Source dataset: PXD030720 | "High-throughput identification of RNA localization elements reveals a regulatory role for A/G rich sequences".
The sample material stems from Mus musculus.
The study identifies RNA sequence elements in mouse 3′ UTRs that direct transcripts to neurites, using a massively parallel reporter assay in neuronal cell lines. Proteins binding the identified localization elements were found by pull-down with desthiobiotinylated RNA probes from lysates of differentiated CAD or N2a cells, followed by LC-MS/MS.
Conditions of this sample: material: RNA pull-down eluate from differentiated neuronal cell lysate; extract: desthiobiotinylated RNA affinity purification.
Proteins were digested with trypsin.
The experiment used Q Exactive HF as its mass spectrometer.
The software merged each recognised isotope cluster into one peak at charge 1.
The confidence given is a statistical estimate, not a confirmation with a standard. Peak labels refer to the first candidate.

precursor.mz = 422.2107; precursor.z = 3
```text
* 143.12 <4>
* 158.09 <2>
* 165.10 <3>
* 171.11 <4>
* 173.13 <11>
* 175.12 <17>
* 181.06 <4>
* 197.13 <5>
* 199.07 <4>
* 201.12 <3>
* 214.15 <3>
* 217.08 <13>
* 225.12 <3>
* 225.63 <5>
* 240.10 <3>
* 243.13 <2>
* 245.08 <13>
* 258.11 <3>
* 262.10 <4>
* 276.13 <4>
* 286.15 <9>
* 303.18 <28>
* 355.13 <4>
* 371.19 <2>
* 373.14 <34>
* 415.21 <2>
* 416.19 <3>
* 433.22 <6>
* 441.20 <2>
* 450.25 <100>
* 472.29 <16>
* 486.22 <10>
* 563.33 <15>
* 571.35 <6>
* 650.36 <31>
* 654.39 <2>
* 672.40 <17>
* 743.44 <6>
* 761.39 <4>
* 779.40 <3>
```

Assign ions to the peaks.
y(1) +R 175.12; y(2) +Q 303.18; y(3) +F 450.25; y(3)^2+ 225.63; y(4) +L 563.33; y(5) +S 650.36; y(6) +E 779.40; b(2) +DE 245.08; b(3) +Q 373.14; b(4) +L 486.22; y(1)-NH3 158.09; y(2)-NH3 286.15; y(3)-NH3 433.22; y(6)-H2O 761.39; b(3)-H2O 355.13; a(2) 217.08; int. SL-CO 173.13; int. SL 201.12; int. LE-H2O 225.12; int. EQ-H2O 240.10; int. LE 243.13; int. EQ 258.11; int. FQ 276.13; int. EQL 371.19

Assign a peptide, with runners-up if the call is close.
DEQLESLFQR
Confidence: firm, 99%